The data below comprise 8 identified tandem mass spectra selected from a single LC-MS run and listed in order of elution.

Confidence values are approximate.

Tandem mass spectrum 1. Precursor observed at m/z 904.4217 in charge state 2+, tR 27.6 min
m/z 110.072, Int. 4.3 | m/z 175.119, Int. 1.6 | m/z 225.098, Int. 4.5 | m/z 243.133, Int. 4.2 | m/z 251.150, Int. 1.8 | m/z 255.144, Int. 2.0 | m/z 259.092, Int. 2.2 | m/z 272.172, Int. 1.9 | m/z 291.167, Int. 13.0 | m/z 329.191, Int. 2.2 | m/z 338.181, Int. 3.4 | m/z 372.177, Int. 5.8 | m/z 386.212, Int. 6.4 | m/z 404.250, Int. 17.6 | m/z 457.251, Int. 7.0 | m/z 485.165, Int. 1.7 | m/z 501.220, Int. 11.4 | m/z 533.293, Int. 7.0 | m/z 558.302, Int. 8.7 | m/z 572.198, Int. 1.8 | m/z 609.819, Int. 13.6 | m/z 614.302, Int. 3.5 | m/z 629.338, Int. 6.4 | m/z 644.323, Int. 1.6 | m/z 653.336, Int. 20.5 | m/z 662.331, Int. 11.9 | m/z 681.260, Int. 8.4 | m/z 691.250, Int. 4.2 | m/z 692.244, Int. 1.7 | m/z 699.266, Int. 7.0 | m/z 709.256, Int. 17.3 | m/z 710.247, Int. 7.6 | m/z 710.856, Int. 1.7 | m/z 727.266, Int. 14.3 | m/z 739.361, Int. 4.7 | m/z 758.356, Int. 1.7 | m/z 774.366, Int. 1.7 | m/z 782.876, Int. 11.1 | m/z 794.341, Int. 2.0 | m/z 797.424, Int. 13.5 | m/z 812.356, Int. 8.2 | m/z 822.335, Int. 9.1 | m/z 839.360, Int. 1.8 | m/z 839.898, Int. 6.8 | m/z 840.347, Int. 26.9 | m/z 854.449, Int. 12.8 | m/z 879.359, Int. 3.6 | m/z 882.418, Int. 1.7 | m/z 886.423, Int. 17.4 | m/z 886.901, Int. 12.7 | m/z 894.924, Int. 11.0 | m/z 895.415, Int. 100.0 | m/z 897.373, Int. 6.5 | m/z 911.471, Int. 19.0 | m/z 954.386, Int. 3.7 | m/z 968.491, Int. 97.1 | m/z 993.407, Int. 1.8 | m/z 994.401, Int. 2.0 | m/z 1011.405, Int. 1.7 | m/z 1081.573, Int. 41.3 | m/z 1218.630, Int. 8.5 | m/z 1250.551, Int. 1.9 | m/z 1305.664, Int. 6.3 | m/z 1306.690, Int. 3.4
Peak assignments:
mz,ion
175.119,y1
272.172,y2
329.191,y3
386.212,y4
457.251,y5
558.302,y6
629.338,y7
797.424,y9
854.449,y10
911.471,y11
968.491,y12
1081.573,y13
1218.630,y14
609.819,y14 2+
1305.664,y15
653.336,y15 2+
710.856,y16 2+
739.361,y17 2+
782.876,y18 2+
839.898,y19 2+
727.266,b7
840.347,b8
897.373,b9
954.386,b10
1011.405,b11
1250.551,b14
255.144,y2-NH3
644.323,y15-H2O 2+
774.366,y18-NH3 2+
485.165,b5-H2O
572.198,b6-H2O
709.256,b7-H2O
710.247,b7-NH3
822.335,b8-H2O
879.359,b9-H2O
993.407,b11-H2O
699.266,a7
812.356,a8
895.415,parent-H2O 2+
225.098,internal SH
251.150,internal HL
338.181,internal SHL
110.072,immonium H
994.401,b11-H2O isotope
Putative peptide: Q[Deamidated]NSGDSHLGGGPAATAGGPR (98%)
Error: +2.4 ppm | From protein: Sex comb on midleg-like protein 4 (SCML4, Q8N228) | Position in protein: 272-291 | Neutral mass: 1806.829 Da

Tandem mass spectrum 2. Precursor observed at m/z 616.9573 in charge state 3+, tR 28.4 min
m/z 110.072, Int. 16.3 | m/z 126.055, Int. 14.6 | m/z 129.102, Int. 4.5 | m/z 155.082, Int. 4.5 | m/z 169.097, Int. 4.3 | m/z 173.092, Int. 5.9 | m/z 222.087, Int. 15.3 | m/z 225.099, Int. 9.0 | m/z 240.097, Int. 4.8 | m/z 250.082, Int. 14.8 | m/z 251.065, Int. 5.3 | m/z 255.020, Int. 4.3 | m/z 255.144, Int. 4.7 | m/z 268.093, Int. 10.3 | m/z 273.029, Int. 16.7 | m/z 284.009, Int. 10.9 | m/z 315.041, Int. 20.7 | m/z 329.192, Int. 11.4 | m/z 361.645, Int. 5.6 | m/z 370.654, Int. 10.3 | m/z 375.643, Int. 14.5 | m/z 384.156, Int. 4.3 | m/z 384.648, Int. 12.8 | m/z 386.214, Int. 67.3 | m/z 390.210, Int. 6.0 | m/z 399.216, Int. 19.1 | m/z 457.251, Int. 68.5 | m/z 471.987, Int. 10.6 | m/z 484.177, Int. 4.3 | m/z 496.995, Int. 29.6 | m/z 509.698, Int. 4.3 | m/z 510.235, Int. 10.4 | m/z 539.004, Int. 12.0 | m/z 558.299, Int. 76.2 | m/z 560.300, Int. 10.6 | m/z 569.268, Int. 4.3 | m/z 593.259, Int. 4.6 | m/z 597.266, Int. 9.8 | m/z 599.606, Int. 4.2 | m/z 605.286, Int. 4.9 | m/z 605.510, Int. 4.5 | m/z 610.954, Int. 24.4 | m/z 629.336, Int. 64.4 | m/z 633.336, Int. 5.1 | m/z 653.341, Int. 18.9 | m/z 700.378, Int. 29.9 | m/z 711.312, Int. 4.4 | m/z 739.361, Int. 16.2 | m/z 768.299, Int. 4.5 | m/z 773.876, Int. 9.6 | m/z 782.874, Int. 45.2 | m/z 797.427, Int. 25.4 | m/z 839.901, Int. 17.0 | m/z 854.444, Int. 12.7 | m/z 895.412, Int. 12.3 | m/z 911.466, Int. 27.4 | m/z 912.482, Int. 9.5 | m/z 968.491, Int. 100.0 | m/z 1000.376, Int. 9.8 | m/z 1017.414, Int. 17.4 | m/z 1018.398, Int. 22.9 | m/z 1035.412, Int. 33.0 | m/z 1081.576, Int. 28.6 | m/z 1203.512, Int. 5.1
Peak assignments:
mz,ion
329.192,y3
386.214,y4
457.251,y5
558.299,y6
629.336,y7
700.378,y8
797.427,y9
399.216,y9 2+
854.444,y10
911.466,y11
968.491,y12
1081.576,y13
653.341,y15 2+
739.361,y17 2+
782.874,y18 2+
839.901,y19 2+
384.648,b7 2+
255.144,y2-NH3
390.210,y9-H2O 2+
773.876,y18-H2O 2+
268.093,b2-NH3
375.643,b7-H2O 2+
1035.412,b11-NH3
1203.512,b13-NH3
610.954,parent-H2O 3+
155.082,internal GP
169.097,internal PA
173.092,internal AT
225.099,internal SH
110.072,immonium H
Putative peptide: [Acetyl]-QNSGDSHLGGGPAATAGGPR (99%)
Error: -0.5 ppm | From protein: Sex comb on midleg-like protein 4 (SCML4, Q8N228) | Position in protein: 272-291 | Neutral mass: 1847.850 Da

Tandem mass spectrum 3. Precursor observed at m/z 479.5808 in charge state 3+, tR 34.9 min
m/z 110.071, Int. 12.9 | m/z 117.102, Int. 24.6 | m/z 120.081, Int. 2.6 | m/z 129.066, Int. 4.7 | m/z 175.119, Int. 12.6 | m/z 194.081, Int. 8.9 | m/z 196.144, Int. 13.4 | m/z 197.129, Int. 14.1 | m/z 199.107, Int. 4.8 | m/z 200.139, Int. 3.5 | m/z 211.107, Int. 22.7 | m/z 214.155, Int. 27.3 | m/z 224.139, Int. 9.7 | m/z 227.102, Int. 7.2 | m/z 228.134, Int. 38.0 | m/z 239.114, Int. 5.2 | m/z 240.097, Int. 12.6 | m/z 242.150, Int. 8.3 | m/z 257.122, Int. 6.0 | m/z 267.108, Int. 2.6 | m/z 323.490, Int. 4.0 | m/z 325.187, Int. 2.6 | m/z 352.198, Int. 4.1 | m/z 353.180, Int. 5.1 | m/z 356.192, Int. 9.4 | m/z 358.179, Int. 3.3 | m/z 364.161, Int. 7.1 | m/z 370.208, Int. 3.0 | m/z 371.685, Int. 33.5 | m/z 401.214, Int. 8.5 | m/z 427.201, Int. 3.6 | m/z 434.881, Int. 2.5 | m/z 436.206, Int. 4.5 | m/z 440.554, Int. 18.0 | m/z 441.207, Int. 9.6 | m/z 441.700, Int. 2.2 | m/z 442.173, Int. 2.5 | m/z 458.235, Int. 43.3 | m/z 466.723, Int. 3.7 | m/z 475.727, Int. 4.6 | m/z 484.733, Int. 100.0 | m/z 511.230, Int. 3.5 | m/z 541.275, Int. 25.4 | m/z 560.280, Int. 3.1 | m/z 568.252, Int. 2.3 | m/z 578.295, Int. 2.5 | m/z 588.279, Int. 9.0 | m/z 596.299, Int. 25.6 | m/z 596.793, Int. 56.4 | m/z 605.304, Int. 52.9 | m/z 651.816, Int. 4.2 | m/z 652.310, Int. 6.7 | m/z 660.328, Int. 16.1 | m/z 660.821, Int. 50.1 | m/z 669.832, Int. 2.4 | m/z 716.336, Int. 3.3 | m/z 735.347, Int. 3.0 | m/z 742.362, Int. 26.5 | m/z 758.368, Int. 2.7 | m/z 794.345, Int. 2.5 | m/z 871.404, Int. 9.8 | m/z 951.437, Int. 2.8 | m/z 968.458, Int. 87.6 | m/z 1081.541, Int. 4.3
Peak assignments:
mz,ion
175.119,y1
401.214,y3
458.235,y4
605.304,y5
742.362,y6
371.685,y6 2+
871.404,y7
436.206,y7 2+
968.458,y8
484.733,y8 2+
1081.541,y9
541.275,y9 2+
228.134,b2
356.192,b3
441.207,y4-NH3
588.279,y5-NH3
427.201,y7-H2O 2+
951.437,y8-NH3
475.727,y8-H2O 2+
596.299,y10-H2O 2+
596.793,y10-NH3 2+
660.328,y11-H2O 2+
660.821,y11-NH3 2+
211.107,b2-NH3
200.139,a2
199.107,internal PE-CO
214.155,internal QL-CO
227.102,internal PE
239.114,internal EH-CO
242.150,internal QL
257.122,internal QQ
267.108,internal EH
364.161,internal PEH
370.208,internal QQL
511.230,internal PEHF
568.252,internal PEHFG
110.071,immonium H
120.081,immonium F
Putative peptide: VQQLPEHFGPER (99%)
Error: -0.2 ppm | From protein: Sex comb on midleg-like protein 4 (SCML4, Q8N228) | Position in protein: 115-126 | Neutral mass: 1435.721 Da

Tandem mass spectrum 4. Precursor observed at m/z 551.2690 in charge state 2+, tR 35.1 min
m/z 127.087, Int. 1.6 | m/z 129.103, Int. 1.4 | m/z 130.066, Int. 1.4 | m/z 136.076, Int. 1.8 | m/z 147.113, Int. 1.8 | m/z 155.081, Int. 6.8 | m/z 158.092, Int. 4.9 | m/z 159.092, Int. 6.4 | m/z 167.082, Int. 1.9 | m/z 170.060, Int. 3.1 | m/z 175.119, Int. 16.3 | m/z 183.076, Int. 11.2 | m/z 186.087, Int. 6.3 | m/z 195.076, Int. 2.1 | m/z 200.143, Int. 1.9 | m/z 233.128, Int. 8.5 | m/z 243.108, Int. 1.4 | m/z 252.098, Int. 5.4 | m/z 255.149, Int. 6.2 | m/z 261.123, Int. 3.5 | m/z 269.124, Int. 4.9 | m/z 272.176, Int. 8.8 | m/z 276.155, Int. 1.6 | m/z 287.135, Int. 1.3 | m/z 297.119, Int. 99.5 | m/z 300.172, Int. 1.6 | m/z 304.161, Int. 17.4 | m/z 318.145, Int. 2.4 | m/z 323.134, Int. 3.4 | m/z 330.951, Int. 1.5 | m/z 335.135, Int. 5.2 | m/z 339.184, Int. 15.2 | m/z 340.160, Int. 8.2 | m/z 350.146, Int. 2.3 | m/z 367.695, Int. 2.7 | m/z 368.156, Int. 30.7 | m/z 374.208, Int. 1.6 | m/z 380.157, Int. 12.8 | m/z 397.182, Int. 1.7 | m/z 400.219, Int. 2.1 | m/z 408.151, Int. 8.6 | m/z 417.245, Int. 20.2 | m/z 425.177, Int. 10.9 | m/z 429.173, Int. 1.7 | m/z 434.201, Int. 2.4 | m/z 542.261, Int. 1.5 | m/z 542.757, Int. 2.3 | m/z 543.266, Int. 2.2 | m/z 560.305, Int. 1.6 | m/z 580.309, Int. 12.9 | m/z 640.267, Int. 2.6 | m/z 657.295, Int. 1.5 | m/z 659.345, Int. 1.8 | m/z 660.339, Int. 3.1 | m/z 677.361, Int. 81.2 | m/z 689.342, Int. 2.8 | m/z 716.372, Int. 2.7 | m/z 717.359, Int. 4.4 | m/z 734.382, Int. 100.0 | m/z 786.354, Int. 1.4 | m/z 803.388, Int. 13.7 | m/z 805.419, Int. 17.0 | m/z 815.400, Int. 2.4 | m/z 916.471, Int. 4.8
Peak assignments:
mz,ion
175.119,y1
304.161,y2
417.245,y3
580.309,y4
677.361,y5
339.184,y5 2+
734.382,y6
367.695,y6 2+
805.419,y7
183.076,b2
297.119,b3
368.156,b4
425.177,b5
158.092,y1-NH3
287.135,y2-NH3
400.219,y3-NH3
659.345,y5-H2O
660.339,y5-NH3
716.372,y6-H2O
717.359,y6-NH3
350.146,b4-H2O
408.151,b5-NH3
155.081,a2
269.124,a3
340.160,a4
397.182,a5
542.261,parent-H2O 2+
542.757,parent-NH3 2+
186.087,internal AN
233.128,internal PY-CO
243.108,internal NAG
261.123,internal PY
318.145,internal GPY
374.208,internal PYL
136.076,immonium Y
Putative peptide: [Gln->pyro-Glu]-QANAGPYLER (99%)
Error: -1.5 ppm | From protein: Sex comb on midleg-like protein 4 (SCML4, Q8N228) | Position in protein: 103-112 | Neutral mass: 1100.523 Da

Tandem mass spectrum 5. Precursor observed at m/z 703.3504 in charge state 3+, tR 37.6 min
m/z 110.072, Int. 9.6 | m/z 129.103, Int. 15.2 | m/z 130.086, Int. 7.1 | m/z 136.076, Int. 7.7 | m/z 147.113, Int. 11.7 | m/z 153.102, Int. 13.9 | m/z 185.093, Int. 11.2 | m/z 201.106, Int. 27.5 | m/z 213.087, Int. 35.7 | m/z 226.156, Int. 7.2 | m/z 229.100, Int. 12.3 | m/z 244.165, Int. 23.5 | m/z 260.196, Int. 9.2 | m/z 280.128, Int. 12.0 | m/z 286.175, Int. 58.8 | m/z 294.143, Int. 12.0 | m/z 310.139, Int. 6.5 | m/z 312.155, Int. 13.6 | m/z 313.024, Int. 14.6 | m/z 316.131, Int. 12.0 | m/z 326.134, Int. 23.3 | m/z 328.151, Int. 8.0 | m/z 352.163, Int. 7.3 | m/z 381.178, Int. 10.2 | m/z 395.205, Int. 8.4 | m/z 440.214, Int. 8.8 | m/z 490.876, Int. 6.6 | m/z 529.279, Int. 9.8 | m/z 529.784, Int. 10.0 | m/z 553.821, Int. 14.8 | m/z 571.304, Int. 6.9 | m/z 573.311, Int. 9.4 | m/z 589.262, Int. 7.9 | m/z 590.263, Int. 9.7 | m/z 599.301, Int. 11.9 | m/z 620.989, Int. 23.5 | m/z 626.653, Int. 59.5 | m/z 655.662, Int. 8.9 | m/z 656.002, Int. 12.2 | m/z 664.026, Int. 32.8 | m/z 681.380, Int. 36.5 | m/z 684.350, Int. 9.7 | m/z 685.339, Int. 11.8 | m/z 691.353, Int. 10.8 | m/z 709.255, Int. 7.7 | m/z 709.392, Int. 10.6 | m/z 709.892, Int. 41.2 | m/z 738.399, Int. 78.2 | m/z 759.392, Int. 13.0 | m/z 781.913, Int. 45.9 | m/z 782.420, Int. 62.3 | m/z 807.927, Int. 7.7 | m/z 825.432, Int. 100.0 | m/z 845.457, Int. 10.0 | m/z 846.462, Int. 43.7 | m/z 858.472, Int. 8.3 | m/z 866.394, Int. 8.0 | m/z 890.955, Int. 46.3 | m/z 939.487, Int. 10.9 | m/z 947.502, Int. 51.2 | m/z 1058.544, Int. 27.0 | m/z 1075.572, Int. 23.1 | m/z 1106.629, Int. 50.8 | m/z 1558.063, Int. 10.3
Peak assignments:
mz,ion
147.113,y1
244.165,y2
1106.629,y11
553.821,y11 2+
681.380,y14 2+
709.892,y15 2+
738.399,y16 2+
781.913,y17 2+
825.432,y18 2+
890.955,y19 2+
939.487,y20 2+
626.653,y20 3+
655.662,y21 3+
328.151,b3
129.103,y1-H2O
130.086,y1-NH3
226.156,y2-H2O
201.106,y4-NH3 2+
213.087,b2-H2O
310.139,b3-H2O
185.093,internal SP
229.100,internal PM
316.131,internal SPM
440.214,internal PPASS
656.002,y21 3+ isotope
782.420,y17 2+ isotope
Putative peptide: [Acetyl]-TSPMSSGGPSAPGLRPPASSPK (90%)
Error: -3.5 ppm | From protein: Sex comb on midleg-like protein 4 (SCML4, Q8N228) | Position in protein: 292-313 | Neutral mass: 2107.029 Da

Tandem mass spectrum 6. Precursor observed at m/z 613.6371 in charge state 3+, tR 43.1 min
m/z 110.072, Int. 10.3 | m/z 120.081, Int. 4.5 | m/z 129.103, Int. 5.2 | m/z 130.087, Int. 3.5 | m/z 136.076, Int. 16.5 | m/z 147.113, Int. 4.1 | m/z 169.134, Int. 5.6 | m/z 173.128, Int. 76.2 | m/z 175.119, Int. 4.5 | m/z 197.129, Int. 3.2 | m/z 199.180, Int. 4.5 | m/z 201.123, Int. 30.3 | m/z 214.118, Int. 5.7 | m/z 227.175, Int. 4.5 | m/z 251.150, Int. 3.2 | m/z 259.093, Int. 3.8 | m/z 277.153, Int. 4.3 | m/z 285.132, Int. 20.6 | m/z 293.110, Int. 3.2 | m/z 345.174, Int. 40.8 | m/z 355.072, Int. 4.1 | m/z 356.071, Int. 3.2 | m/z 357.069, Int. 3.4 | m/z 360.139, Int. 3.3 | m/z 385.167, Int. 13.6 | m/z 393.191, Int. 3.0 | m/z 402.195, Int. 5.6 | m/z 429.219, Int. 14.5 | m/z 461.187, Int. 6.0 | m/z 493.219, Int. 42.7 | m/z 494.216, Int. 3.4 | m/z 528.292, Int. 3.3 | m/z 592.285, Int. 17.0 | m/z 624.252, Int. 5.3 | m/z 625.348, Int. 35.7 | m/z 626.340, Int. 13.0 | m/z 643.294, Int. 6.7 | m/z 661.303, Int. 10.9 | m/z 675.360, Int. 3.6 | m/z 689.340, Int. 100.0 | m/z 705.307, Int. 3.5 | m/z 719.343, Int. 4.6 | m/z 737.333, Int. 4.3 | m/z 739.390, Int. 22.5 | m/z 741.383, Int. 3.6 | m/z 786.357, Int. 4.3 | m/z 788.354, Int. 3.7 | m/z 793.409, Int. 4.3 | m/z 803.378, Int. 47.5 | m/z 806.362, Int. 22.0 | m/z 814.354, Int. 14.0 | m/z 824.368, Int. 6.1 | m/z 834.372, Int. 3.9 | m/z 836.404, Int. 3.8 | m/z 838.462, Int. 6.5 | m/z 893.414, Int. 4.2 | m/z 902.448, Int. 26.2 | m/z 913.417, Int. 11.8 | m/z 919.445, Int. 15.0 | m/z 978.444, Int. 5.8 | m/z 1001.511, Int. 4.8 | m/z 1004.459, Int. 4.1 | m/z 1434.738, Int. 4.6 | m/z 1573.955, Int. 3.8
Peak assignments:
mz,ion
175.119,y1
493.219,y4
592.285,y5
689.340,y6
345.174,y6 2+
803.378,y7
402.195,y7 2+
902.448,y8
201.123,b2
661.303,b6
824.368,b7
429.219,y4-CH4SO
528.292,y5-CH4SO
739.390,y7-CH4SO
786.357,y7-NH3
643.294,b6-H2O
806.362,b7-H2O
919.445,b8-H2O
173.128,a2
169.134,internal PV-CO
197.129,internal PV
214.118,internal VN
259.093,internal EE
277.153,internal YL
360.139,internal TEE
461.187,internal TTEE
136.076,immonium Y
Putative peptide: TVTTEEYLVNPVGM[Oxidation]NR (99%)
Error: +0.8 ppm | From protein: Sex comb on midleg-like protein 4 (SCML4, Q8N228) | Position in protein: 230-245 | Neutral mass: 1837.889 Da

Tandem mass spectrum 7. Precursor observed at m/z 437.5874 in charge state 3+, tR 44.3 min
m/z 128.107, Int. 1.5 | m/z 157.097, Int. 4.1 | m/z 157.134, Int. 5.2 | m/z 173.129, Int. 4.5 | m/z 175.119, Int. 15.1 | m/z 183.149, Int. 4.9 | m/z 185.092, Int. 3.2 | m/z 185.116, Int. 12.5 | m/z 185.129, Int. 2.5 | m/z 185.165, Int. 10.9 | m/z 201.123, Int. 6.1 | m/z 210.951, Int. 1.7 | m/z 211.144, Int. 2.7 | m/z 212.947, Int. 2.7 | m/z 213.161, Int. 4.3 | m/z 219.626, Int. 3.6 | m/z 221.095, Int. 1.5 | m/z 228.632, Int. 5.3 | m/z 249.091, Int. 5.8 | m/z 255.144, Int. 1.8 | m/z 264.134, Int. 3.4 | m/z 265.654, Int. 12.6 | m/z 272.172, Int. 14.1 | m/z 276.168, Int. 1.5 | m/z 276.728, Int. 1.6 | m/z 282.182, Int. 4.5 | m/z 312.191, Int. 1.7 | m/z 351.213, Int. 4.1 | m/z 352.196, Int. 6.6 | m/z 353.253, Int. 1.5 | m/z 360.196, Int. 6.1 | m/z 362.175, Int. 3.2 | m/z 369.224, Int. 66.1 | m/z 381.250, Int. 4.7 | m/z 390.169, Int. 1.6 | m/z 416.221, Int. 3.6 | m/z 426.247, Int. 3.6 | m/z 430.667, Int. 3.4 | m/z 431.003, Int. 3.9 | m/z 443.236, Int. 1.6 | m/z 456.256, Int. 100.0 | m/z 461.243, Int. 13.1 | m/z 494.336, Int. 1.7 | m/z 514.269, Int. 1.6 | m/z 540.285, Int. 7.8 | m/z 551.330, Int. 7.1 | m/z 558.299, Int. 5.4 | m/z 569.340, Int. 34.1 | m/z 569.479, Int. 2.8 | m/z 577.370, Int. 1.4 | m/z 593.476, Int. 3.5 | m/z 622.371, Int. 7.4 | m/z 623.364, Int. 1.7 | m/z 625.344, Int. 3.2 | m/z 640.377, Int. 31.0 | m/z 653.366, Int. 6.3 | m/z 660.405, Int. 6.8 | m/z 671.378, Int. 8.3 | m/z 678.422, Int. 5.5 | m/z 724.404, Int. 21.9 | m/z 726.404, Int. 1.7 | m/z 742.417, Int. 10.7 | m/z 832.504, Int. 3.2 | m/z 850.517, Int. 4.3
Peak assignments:
mz,ion
175.119,y1
272.172,y2
369.224,y3
185.116,y3 2+
456.256,y4
228.632,y4 2+
569.340,y5
640.377,y6
850.517,y8
213.161,b2
360.196,b3
461.243,b4
558.299,b5
671.378,b6
742.417,b7
255.144,y2-NH3
351.213,y3-H2O
352.196,y3-NH3
219.626,y4-H2O 2+
551.330,y5-H2O
276.168,y5-H2O 2+
622.371,y6-H2O
832.504,y8-H2O
443.236,b4-H2O
540.285,b5-H2O
653.366,b6-H2O
678.422,b7-CH4SO
724.404,b7-H2O
185.165,a2
157.097,internal SP-CO
157.134,internal LA-CO
173.129,internal LS-CO
183.149,internal PL-CO
185.092,internal SP
185.129,internal LA
201.123,internal LS
211.144,internal PL
221.095,internal M[Oxidation]T-CO
249.091,internal M[Oxidation]T
282.182,internal PLA
312.191,internal TPL
362.175,internal LM[Oxidation]T
Putative peptide: VLM[Oxidation]TPLALSPPR (99%)
Error: -1.8 ppm | From protein: Sex comb on midleg-like protein 4 (SCML4, Q8N228) | Position in protein: 57-68 | Neutral mass: 1309.740 Da

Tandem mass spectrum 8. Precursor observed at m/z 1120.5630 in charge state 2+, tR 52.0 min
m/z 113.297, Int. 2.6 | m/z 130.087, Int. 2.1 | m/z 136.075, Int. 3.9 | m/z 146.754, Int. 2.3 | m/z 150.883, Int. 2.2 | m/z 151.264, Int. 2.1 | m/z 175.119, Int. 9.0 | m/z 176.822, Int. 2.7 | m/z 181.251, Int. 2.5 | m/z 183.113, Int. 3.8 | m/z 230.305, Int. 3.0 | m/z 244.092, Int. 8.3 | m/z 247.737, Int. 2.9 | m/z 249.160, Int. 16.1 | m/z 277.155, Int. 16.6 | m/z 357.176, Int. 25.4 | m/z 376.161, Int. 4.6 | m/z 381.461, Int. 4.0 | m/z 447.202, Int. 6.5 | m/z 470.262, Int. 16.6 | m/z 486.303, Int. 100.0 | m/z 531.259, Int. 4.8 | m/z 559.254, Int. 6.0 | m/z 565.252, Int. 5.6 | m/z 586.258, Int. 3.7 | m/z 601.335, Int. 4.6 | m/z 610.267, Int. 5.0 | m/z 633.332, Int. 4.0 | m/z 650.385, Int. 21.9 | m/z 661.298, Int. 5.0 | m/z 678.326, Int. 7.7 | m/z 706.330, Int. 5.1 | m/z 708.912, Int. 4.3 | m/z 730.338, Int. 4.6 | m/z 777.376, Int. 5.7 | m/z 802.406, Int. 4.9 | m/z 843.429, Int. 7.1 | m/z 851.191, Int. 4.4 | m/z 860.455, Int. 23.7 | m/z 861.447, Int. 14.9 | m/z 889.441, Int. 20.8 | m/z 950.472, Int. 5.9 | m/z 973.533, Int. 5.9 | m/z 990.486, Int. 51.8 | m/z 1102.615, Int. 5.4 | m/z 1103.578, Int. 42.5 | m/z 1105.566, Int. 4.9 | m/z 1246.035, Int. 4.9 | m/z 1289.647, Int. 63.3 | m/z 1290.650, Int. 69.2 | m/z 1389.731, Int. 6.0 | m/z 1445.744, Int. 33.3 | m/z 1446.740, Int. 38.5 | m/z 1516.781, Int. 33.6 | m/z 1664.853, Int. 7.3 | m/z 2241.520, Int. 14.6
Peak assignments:
mz,ion
175.119,y1
486.303,y4
601.335,y5
802.406,y7
889.441,y8
990.486,y9
1103.578,y10
1289.647,y11
1445.744,y13
1516.781,y14
277.155,b2
950.472,b9
559.254,b5-NH3
706.330,b6-NH3
249.160,a2
376.161,internal NNF
447.202,internal ANNF
136.075,immonium Y
1290.650,y11 isotope
1446.740,y13 isotope
Putative peptide: IYANNFAGVWITSNSDPTIR at M+1 (90%)
From protein: F-box only protein 11 (FBXO11, Q86XK2) | Position in protein: 520-539 | Neutral mass: 2239.111 Da (M+1 peak)

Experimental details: This sample is of Homo sapiens origin. Cleavage enzyme: trypsin. Dissociation method: HCD.